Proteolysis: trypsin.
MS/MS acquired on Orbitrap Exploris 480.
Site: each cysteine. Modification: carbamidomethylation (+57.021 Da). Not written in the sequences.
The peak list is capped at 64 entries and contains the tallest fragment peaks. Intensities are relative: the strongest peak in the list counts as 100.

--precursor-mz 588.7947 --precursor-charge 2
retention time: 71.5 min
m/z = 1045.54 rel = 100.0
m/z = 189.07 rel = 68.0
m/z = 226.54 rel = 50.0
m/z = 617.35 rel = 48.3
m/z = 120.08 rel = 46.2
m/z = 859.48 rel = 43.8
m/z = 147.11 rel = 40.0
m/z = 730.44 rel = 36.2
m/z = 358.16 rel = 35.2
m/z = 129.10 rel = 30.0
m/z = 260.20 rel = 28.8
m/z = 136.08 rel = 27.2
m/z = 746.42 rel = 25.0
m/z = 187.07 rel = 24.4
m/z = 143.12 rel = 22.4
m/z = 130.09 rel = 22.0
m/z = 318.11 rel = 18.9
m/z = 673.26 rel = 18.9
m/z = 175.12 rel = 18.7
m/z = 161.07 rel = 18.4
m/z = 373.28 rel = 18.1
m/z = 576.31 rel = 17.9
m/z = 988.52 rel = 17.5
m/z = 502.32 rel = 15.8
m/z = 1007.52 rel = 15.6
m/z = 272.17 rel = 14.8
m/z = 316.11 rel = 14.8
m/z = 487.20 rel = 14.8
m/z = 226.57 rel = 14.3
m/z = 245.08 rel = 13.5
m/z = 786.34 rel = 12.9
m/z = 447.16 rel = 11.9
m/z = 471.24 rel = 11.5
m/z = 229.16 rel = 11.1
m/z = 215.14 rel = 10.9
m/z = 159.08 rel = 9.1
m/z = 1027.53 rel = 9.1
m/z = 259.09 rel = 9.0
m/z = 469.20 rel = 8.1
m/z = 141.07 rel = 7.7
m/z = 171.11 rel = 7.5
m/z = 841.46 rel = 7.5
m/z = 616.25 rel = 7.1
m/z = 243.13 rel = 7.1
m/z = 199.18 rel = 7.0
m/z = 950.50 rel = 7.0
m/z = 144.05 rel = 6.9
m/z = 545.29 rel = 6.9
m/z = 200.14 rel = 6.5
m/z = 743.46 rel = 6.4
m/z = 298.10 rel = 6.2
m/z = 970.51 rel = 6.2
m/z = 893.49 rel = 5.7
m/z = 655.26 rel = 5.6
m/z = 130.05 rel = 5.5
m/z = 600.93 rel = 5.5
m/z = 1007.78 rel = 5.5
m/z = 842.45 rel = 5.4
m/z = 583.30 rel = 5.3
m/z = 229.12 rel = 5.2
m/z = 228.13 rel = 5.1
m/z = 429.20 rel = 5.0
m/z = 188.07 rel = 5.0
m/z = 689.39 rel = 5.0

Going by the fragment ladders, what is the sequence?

The precursor's neutral mass is 1175.575 Da, given m/z 588.7947 and charge 2+.

Reading from the C-terminal end, the y series starts at water plus a proton (19.018):
y1 147.11: +128.09 = K
y2 260.20: +113.09 = L/I
y3 373.28: +113.08 = L/I
y4 502.32: +129.04 = E
y5 617.35: +115.03 = D
y6 730.44: +113.09 = L/I
y7 859.48: +129.04 = E
y8 988.52: +129.04 = E
y9 1045.54: +57.02 = G
Gap between the last y ion and the whole peptide (MH+): 131.04 = M

Reading the b ions from the N-terminus, with a proton (1.007) as the start:
b2 189.07: +188.06 = a gap consistent with G + M, or S + T
b3 318.11: +129.04 = E
b4 447.16: +129.05 = E

Matched peptide: MGEEIDEILK. Calculated mass: 1175.574 Da. The steps do not tell L from I, so the letters chosen there are not shown by the ladders.

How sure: confident, 99%
Ion assignments: 129.10 = y1-H2O | 130.09 = y1-NH3 | 147.11 = y1 | 159.08 = internal GE-CO | 161.07 = a2 | 187.07 = internal GE | 188.07 = internal GE M+1 | 189.07 = b2 | 215.14 = internal EI-CO | 229.12 = internal ID | 243.13 = internal EI | 245.08 = internal DE | 259.09 = internal EE | 260.20 = y2 | 316.11 = internal GEE | 318.11 = b3 | 358.16 = internal EID | 373.28 = y3 | 429.20 = internal GEEI | 447.16 = b4 | 471.24 = internal IDEI | 487.20 = internal EEID | 502.32 = y4 | 617.35 = y5 | 730.44 = y6 | 841.46 = y7-H2O | 842.45 = y7-NH3 | 859.48 = y7 | 970.51 = y8-H2O | 988.52 = y8 | 1027.53 = y9-H2O | 1045.54 = y9